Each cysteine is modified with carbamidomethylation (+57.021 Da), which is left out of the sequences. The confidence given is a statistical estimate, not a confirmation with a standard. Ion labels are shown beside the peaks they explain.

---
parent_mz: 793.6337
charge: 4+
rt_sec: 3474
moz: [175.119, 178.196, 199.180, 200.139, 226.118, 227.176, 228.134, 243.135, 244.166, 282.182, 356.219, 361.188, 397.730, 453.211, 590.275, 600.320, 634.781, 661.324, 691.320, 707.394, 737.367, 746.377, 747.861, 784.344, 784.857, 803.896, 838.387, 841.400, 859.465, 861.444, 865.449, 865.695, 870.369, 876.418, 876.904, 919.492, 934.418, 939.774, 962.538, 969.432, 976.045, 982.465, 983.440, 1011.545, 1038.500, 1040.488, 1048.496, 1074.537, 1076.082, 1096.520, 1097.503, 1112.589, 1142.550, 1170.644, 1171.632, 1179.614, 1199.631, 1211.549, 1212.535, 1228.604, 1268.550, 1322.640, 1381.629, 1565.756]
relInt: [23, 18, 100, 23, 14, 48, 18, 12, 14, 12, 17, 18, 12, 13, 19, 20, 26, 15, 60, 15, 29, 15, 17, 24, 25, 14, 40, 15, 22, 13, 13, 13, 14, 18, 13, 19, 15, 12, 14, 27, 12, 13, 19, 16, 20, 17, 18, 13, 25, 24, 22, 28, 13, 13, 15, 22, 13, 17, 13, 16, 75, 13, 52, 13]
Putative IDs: no reliable match

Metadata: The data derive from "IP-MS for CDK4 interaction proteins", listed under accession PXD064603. This sample is of Homo sapiens origin. Proteolysis was carried out with trypsin. The instrument in this experiment was Orbitrap Fusion Lumos; ions were fragmented by HCD.